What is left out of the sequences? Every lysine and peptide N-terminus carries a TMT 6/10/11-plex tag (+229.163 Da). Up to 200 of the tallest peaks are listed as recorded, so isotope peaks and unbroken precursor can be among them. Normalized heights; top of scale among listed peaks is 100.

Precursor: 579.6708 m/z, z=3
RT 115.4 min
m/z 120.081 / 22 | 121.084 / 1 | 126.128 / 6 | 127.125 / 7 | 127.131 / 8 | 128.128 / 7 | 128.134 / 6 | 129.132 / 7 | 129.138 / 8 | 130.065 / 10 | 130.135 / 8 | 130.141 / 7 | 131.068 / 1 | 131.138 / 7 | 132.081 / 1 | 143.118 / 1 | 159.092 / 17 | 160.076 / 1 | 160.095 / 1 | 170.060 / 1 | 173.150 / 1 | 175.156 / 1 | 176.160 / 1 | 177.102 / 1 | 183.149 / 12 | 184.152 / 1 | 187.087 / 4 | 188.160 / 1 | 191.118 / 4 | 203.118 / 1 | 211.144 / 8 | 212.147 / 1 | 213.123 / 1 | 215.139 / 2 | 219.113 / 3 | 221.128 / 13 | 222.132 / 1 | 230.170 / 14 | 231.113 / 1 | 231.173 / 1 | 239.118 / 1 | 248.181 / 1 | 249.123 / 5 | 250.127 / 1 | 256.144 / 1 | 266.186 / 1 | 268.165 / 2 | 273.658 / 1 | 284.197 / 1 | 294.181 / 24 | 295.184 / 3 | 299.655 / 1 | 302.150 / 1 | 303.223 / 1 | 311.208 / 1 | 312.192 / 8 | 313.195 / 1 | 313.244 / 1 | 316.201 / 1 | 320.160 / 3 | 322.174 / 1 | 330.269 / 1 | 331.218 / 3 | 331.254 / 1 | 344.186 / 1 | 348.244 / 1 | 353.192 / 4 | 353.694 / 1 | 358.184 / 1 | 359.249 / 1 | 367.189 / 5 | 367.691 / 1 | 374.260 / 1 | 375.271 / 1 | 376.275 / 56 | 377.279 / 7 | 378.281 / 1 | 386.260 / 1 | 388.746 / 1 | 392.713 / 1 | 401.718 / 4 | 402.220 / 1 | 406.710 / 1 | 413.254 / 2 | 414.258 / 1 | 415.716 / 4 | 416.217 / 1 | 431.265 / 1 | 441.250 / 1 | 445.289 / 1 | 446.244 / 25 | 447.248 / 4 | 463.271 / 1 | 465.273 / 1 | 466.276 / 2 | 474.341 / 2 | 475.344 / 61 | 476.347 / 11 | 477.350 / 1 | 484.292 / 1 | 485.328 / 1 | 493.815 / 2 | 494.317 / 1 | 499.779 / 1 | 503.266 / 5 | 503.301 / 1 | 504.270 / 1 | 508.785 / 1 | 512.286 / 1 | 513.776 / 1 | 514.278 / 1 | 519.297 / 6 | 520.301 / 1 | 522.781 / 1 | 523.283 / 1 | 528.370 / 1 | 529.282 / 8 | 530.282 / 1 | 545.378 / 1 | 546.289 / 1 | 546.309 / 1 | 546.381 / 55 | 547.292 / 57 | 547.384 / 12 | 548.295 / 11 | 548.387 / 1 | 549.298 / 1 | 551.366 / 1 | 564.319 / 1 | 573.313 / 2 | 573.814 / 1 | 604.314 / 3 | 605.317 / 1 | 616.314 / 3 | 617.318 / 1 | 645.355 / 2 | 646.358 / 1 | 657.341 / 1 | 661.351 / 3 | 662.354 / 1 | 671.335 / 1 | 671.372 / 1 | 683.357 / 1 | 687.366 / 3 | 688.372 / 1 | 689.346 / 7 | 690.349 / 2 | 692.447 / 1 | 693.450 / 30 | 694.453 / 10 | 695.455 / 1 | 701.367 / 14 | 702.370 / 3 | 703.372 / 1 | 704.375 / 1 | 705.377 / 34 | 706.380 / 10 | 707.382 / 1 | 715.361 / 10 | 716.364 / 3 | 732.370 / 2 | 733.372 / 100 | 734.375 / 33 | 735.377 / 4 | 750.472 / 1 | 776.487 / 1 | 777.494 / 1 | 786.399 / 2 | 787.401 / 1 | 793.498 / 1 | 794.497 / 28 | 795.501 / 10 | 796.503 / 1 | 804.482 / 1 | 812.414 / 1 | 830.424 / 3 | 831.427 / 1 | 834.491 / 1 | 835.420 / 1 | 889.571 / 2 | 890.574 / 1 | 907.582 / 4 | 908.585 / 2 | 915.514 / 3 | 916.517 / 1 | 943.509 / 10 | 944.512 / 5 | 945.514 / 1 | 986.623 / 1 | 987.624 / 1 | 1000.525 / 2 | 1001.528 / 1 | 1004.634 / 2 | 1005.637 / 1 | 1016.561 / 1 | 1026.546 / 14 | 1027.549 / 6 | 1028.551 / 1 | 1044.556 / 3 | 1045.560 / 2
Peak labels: imm(F) = 120.081; imm(F) isotope = 121.084; tag reporter = 126.128; tag reporter = 127.125; tag reporter = 127.131; tag reporter = 128.128; tag reporter = 128.134; tag reporter = 129.132; tag reporter = 129.138; tag reporter = 130.135; tag reporter = 130.141; tag reporter = 131.138; imm(W) = 159.092; imm(W) isotope = 160.095; internal-PL-28 = 183.149; internal-PL-28 isotope = 184.152; internal-FA-28 = 191.118; internal-PL = 211.144; internal-PL isotope = 212.147; internal-LT = 215.139; internal-FA = 219.113; internal-TF-28 = 221.128; internal-TF-28 isotope = 222.132; intact tag = 230.170; internal-TF-18 = 231.113; intact tag isotope = 231.173; internal-TF = 249.123; internal-TF isotope = 250.127; internal-PLT-18 = 294.181; internal-PLT-18 isotope = 295.184; internal-TFA-18 = 302.150; a1 = 303.223; internal-PLT = 312.192; internal-PLT isotope = 313.195; internal-TFA = 320.160; b1 = 331.218; y1-17 = 359.249; y1 = 376.275; y1 isotope = 377.279; y1 2nd isotope = 378.281; y5-18(2+) = 388.746; y6-18(2+) = 445.289; b2 = 446.244; b2 isotope = 447.248; y2 = 475.344; y2 isotope = 476.347; y2 2nd isotope = 477.350; y7-18(2+) = 493.815; y7-18(2+) isotope = 494.317; a3 = 519.297; a3 isotope = 520.301; y3-18 = 528.370; b3-18 = 529.282; b3-18 isotope = 530.282; y3 = 546.381; b3 = 547.292; y3 isotope = 547.384; b3 isotope = 548.295; y3 2nd isotope = 548.387; b3 2nd isotope = 549.298; y4 = 693.450; y4 isotope = 694.453; y4 2nd isotope = 695.455; a4 = 705.377; a4 isotope = 706.380; a4 2nd isotope = 707.382; b4-18 = 715.361; b4-18 isotope = 716.364; b4 = 733.372; b4 isotope = 734.375; b4 2nd isotope = 735.377; y5-18 = 776.487; y5-18 isotope = 777.494; y5 = 794.497; y5 isotope = 795.501; y5 2nd isotope = 796.503; b5-18 = 812.414; b5 = 830.424; b5 isotope = 831.427; y6-18 = 889.571; y6-18 isotope = 890.574; y6 = 907.582; y6 isotope = 908.585; a6 = 915.514; a6 isotope = 916.517; b6 = 943.509; b6 isotope = 944.512; b6 2nd isotope = 945.514; y7-18 = 986.623; y7-18 isotope = 987.624; y7 = 1004.634; y7 isotope = 1005.637; a7 = 1016.561; b7-18 = 1026.546; b7-18 isotope = 1027.549; b7-18 2nd isotope = 1028.551; b7 = 1044.556; b7 isotope = 1045.560
Best candidate: TDTWPLTFAVK
ID confidence: 99%
Calculated monoisotopic mass: 1735.9915 Da
Error: -0.5 ppm
Cleavages seen: 10 of 10
Precursor neutral mass: 1735.991 Da
Residues whose order the peaks leave open: none

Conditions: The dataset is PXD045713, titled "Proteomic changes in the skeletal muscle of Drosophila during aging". The sample originates from Drosophila melanogaster. Conditions of this sample: run type: fraction series; strain: w1118; material: thorax (skeletal muscle), male; mixed conditions: age 1 week and 8 weeks; fraction: 8. Protease: trypsin. Spectra from Orbitrap Fusion, fragmentation method HCD.